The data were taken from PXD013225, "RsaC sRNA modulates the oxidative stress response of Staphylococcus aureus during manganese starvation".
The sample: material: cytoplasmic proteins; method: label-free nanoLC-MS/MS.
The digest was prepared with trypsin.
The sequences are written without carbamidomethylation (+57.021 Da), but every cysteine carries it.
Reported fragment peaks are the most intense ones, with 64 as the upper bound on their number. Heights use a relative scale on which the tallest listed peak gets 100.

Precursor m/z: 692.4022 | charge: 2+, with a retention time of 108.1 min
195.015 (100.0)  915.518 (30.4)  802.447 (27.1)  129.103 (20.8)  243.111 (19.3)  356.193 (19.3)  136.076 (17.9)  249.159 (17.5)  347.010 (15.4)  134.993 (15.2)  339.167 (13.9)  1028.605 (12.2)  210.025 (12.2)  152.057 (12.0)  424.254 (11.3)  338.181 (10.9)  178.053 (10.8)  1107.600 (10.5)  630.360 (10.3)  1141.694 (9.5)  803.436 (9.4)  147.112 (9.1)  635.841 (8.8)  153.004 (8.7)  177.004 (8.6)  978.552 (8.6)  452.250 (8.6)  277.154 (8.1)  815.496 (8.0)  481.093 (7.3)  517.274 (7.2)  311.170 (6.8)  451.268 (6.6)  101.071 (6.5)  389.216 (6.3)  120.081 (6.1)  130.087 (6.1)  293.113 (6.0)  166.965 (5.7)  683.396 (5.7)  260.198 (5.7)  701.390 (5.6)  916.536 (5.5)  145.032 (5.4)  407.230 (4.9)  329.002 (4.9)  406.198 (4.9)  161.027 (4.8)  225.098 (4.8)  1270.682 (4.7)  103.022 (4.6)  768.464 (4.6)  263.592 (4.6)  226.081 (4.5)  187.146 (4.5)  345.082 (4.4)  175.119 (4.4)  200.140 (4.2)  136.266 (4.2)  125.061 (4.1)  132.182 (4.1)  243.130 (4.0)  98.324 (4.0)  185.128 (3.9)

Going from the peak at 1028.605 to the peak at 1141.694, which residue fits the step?
With a residue mass of 113.084, leucine or isoleucine (L/I) matches the gap of 113.089.

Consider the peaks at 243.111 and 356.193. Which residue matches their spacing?
The residue matching the gap of 113.082 is leucine or isoleucine (L/I), residue mass 113.084.

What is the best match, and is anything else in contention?
QNLIITAIQQNK - 99%

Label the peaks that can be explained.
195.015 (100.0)[unassigned]  915.518 (30.4)[y8]  802.447 (27.1)[y7]  129.103 (20.8)[y1-H2O]  243.111 (19.3)[b2]  356.193 (19.3)[b3]  136.076 (17.9)[unassigned]  249.159 (17.5)[unassigned]  347.010 (15.4)[unassigned]  134.993 (15.2)[unassigned]  339.167 (13.9)[b3-NH3]  1028.605 (12.2)[y9]  210.025 (12.2)[unassigned]  152.057 (12.0)[unassigned]  424.254 (11.3)[unassigned]  338.181 (10.9)[b3-H2O]  178.053 (10.8)[unassigned]  1107.600 (10.5)[unassigned]  630.360 (10.3)[y5]  1141.694 (9.5)[y10]  803.436 (9.4)[unassigned]  147.112 (9.1)[y1]  635.841 (8.8)[unassigned]  153.004 (8.7)[unassigned]  177.004 (8.6)[unassigned]  978.552 (8.6)[b9-NH3]  452.250 (8.6)[b4-NH3]  277.154 (8.1)[unassigned]  815.496 (8.0)[unassigned]  481.093 (7.3)[unassigned]  517.274 (7.2)[y4]  311.170 (6.8)[unassigned]  451.268 (6.6)[b4-H2O]  101.071 (6.5)[a1]  389.216 (6.3)[y3]  120.081 (6.1)[unassigned]  130.087 (6.1)[y1-NH3]  293.113 (6.0)[unassigned]  166.965 (5.7)[unassigned]  683.396 (5.7)[b6]  260.198 (5.7)[unassigned]  701.390 (5.6)[y6]  916.536 (5.5)[unassigned]  145.032 (5.4)[unassigned]  407.230 (4.9)[unassigned]  329.002 (4.9)[unassigned]  406.198 (4.9)[unassigned]  161.027 (4.8)[unassigned]  225.098 (4.8)[b2-H2O]  1270.682 (4.7)[unassigned]  103.022 (4.6)[unassigned]  768.464 (4.6)[unassigned]  263.592 (4.6)[unassigned]  226.081 (4.5)[b2-NH3]  187.146 (4.5)[unassigned]  345.082 (4.4)[unassigned]  175.119 (4.4)[unassigned]  200.140 (4.2)[unassigned]  136.266 (4.2)[unassigned]  125.061 (4.1)[unassigned]  132.182 (4.1)[unassigned]  243.130 (4.0)[unassigned]  98.324 (4.0)[unassigned]  185.128 (3.9)[unassigned]

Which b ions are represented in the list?
b2, b3 and b6.